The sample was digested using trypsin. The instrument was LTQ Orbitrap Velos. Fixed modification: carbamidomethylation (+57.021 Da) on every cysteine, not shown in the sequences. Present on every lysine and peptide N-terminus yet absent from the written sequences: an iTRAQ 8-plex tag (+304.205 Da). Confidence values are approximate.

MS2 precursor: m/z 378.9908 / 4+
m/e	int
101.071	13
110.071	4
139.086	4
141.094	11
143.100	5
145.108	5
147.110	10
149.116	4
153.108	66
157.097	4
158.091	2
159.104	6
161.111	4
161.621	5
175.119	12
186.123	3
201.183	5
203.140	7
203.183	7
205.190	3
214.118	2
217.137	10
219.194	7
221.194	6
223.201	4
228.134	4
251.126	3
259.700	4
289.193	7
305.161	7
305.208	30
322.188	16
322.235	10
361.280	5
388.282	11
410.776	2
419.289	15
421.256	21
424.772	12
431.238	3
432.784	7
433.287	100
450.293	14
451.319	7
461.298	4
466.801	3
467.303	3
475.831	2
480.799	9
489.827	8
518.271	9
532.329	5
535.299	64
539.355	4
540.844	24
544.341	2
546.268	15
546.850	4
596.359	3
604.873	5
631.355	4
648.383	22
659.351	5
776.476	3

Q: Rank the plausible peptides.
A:
1) QKLNVFR	near certain, 99%

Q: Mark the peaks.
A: 175.119 = y1 | 322.188 = y2 | 421.256 = y3 | 535.299 = y4 | 648.383 = y5 | 540.844 = y6++ | 433.287 = b2++ | 489.827 = b3++ | 546.850 = b4++ | 158.091 = y1-NH3 | 305.161 = y2-NH3 | 518.271 = y4-NH3 | 631.355 = y5-NH3 | 532.329 = y6-NH3++ | 424.772 = b2-NH3++ | 186.123 = int. NV-CO | 214.118 = int. NV | 228.134 = int. LN | 101.071 = Q immonium

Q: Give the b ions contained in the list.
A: b2, b3 and b4.

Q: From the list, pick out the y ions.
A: y1, y2, y3, y4, y5 and y6.